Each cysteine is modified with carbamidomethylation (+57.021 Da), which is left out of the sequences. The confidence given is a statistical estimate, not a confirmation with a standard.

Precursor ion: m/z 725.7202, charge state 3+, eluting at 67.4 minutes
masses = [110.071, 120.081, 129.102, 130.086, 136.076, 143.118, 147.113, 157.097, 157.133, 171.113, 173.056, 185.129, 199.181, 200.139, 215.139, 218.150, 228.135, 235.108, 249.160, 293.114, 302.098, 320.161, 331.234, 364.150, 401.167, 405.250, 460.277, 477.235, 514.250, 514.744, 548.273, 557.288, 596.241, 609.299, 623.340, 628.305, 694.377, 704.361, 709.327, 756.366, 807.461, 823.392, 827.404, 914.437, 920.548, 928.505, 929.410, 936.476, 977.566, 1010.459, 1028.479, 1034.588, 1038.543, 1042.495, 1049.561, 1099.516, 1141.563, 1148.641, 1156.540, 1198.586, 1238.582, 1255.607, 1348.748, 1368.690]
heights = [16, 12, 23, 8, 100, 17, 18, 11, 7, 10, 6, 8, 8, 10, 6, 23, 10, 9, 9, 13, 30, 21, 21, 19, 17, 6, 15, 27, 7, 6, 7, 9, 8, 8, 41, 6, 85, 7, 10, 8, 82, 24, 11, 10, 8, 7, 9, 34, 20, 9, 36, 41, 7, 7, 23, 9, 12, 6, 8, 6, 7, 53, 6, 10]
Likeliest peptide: VGYLGEHASNLGGIIAYEIAK
Confidence in the match: confident, 99%
Formula: C99H155N25O30
Monoisotopic mass: 2174.1372 Da
Share of listed intensity explained: 75%
Backbone bonds with an ion: 17 of 20
Interpreted peaks: 147.113 y1+, 218.150 y2+, 331.234 y3+, 460.277 y4+, 623.340 y5+, 694.377 y6+, 807.461 y7+, 920.548 y8+, 977.566 y9+, 1034.588 y10+, 1348.748 y13+, 928.505 y18++, 1038.543 y20++, 157.097 b2+, 320.161 b3+, 756.366 b7+, 827.404 b8+, 914.437 b9+, 1028.479 b10+, 514.744 b10++, 1141.563 b11+, 1198.586 b12+, 1255.607 b13+, 628.305 b13++, 1368.690 b14+, 130.086 y1-NH3+, 200.139 y2-H2O+, 1238.582 b13-NH3+, 129.102 a2+, 143.118 internal-LG-CO, 157.133 internal-IA-CO, 171.113 internal-LG, 185.129 internal-IA, 228.135 internal-NL, 235.108 internal-AY, 293.114 internal-YE, 364.150 internal-AYE, 477.235 internal-IAYE, 110.071 immonium H, 136.076 immonium Y

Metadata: Digest: trypsin. The fragmentation method was HCD, and the measurements were made on Orbitrap Exploris 480.